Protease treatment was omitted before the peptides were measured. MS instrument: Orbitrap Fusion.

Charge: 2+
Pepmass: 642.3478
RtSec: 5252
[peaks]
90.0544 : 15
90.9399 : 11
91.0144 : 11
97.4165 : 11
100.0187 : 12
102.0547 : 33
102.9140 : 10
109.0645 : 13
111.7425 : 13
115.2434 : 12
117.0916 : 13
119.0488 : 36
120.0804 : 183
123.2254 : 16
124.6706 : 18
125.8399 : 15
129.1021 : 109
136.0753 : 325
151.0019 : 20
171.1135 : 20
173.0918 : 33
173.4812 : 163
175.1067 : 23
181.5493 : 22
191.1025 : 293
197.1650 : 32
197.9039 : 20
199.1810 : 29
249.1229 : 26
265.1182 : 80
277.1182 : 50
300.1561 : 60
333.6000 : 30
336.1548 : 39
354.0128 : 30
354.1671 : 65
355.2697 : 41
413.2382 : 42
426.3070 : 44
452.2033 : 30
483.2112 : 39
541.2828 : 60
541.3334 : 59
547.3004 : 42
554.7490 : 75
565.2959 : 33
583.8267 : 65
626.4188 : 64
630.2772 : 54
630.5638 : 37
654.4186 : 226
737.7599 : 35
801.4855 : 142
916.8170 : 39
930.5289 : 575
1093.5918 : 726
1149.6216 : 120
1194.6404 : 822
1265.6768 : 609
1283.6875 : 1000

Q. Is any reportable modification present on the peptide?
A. None to report.

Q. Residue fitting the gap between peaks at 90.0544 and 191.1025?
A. A gap of 101.0481 fits threonine (T), residue mass 101.0477.

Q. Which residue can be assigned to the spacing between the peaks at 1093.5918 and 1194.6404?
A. A residue mass of 101.0477, that of threonine (T), matches the observed gap of 101.0486.

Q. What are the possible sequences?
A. KIIADIFEYTA
Conf.: 99%

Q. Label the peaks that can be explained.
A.
y1: 90.0544
E immonium: 102.0547
F immonium: 120.0804
Y immonium: 136.0753
y2-H2O: 173.0918
y2: 191.1025
int FE-CO: 249.1229
int YT: 265.1182
int FE: 277.1182
int IAD: 300.1561
y3-H2O: 336.1548
y3: 354.1671
b3: 355.2697
int IIAD: 413.2382
b4: 426.3070
y4: 483.2112
b5: 541.3334
b9 2+: 547.3004
a6: 626.4188
y5: 630.2772
b6: 654.4186
b7: 801.4855
b8: 930.5289
b9: 1093.5918
b10: 1194.6404
precursor: 1283.6875

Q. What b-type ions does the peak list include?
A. b3, b4, b5, b6, b7, b8, b9 and b10.